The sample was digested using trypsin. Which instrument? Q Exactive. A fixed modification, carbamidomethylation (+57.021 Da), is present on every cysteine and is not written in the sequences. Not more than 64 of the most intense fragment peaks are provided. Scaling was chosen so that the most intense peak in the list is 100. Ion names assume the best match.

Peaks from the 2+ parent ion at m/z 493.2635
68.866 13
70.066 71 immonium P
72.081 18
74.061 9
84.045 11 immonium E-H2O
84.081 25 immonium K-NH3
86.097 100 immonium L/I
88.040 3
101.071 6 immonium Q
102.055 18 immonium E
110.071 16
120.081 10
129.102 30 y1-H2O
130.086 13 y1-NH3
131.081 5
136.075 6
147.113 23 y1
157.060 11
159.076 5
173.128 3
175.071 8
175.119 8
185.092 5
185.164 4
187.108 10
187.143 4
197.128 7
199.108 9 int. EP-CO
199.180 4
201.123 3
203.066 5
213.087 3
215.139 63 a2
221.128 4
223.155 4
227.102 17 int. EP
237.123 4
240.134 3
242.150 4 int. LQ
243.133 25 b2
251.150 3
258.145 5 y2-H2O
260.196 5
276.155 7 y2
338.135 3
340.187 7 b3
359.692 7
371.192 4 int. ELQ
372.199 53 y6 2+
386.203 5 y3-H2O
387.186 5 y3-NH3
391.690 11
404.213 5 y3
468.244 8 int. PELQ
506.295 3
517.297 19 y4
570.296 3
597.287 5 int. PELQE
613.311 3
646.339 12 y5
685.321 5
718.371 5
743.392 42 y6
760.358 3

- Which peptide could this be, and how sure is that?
  LEPELQEK
Reliability: very strong

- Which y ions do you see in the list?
  y1, y2, y3, y4, y5 and y6.